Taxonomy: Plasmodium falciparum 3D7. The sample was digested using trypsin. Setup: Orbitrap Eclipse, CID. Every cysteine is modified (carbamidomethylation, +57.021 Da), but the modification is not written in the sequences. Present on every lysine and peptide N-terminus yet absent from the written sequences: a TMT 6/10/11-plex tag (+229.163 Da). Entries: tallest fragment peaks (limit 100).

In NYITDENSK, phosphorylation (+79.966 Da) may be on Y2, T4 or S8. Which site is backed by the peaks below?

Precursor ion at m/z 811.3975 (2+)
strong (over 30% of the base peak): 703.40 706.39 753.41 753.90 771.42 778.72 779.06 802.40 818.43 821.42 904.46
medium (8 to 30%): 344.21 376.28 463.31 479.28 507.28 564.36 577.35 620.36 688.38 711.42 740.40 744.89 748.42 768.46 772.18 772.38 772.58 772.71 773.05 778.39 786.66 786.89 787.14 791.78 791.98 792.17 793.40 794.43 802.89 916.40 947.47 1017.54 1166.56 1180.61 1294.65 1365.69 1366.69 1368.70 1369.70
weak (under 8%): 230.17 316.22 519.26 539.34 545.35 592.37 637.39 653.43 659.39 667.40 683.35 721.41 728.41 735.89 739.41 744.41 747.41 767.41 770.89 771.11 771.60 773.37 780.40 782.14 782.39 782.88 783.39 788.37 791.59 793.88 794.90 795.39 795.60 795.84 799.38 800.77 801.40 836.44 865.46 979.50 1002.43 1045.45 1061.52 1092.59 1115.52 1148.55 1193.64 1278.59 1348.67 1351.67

Assigned site T4: NYIT[+79.9663]DENSK. b(2) at 507.28, b(3) at 620.36 and y(6) at 1002.43 can be matched with the modification on T4, but not with it on Y2. With the modification on T4 there is a fit to y(3) at 577.35, y(4) at 706.39 and y(5) at 821.42; with it on S8 there is not.

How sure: 0.99
Ions assigned: 230.17 (tag ion), 316.22 (a(1)), 344.21 (b(1)), 376.28 (y(1)), 463.31 (y(2)), 479.28 (a(2)), 507.28 (b(2)), 577.35 (y(3)), 592.37 (a(3)), 620.36 (b(3)), 688.38 (y(4)-H2O), 703.40 (b(4)-H3PO4), 706.39 (y(4)), 802.40 (prec-H2O^2), 802.89 (prec-NH3^2), 818.43 (b(5)-H3PO4), 821.42 (y(5)), 904.46 (y(6)-H3PO4), 916.40 (b(5)), 947.47 (b(6)-H3PO4), 1002.43 (y(6)), 1017.54 (y(7)-H3PO4), 1045.45 (b(6)), 1061.52 (b(7)-H3PO4), 1115.52 (y(7)), 1148.55 (b(8)-H3PO4), 1180.61 (y(8)-H3PO4), 1278.59 (y(8))